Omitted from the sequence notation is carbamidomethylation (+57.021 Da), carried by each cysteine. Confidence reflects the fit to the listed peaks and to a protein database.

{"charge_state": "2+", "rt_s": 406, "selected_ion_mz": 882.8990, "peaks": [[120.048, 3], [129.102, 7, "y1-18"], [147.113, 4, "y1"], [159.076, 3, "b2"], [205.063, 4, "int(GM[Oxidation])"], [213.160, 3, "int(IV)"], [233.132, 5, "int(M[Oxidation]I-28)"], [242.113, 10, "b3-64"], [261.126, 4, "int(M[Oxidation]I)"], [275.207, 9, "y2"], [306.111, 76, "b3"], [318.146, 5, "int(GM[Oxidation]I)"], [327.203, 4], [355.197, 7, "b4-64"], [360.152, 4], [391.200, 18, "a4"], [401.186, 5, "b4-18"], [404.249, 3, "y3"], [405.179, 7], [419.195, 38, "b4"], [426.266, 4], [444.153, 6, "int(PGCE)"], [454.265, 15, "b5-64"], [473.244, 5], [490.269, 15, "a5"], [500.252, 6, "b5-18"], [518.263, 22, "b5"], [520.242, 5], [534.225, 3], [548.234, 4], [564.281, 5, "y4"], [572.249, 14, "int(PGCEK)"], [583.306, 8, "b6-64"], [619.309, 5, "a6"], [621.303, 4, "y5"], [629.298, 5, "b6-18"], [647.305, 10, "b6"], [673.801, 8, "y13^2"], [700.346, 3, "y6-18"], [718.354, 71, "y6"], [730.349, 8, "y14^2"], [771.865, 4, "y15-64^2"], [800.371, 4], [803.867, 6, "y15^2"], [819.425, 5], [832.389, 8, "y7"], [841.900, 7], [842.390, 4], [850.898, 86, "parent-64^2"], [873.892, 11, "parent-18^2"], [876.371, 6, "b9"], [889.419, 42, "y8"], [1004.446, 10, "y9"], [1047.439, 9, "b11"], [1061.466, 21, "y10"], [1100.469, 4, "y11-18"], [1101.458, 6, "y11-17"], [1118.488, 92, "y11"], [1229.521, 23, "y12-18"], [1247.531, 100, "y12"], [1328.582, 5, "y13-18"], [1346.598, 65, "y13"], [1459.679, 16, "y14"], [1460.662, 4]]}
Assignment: TGM[Oxidation]IVEGGDGNPGCEKK, probability 99%
Formula: C70H117N21O28S2
Monoisotopic mass: 1763.7818 Da
Precursor mass error: +0.9 ppm
Explained intensity: 94%
Bond coverage: 15 of 16
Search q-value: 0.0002
Neutral mass: 1763.783 Da

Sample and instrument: Proteolysis was carried out with trypsin. Fragmented by HCD.